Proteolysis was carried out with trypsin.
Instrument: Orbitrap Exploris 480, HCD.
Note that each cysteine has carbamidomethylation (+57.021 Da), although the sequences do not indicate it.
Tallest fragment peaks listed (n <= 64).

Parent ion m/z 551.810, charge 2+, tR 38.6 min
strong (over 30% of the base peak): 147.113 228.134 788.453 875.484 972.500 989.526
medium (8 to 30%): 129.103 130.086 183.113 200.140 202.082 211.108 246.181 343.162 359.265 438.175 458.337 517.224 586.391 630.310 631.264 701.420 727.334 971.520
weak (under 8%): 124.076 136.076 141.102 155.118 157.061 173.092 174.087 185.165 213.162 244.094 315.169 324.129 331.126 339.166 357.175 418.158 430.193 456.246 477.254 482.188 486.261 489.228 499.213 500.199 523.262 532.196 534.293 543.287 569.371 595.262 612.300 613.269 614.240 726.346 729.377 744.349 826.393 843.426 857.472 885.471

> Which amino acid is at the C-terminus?
Lysine (K).

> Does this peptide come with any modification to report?
No, nothing to report.

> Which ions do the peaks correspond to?
129.103: y1-H2O+; 130.086: y1-NH3+; 147.113: y1+; 174.087: NS-CO internal; 185.165: VI-CO internal; 200.140: a2+; 202.082: NS internal; 211.108: b2-NH3+; 213.162: VI internal; 228.134: b2+; 244.094: DQ internal; 246.181: y2+; 315.169: b3+; 331.126: SDQ internal; 343.162: DQV internal; 359.265: y3+; 418.158: SSDQ internal; 430.193: SDQV internal; 456.246: DQVI internal; 458.337: y4+; 486.261: y9-H2O++; 489.228: a5+; 499.213: b5-H2O+; 500.199: b5-NH3+; 517.224: b5+; 569.371: y5-NH3+; 586.391: y5+; 701.420: y6+; 726.346: b7-H2O+; 744.349: b7+; 788.453: y7+; 857.472: y8-H2O+; 875.484: y8+; 971.520: y9-H2O+; 972.500: y9-NH3+; 989.526: y9+

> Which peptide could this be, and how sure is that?
INSSDQVIVK, high, 99%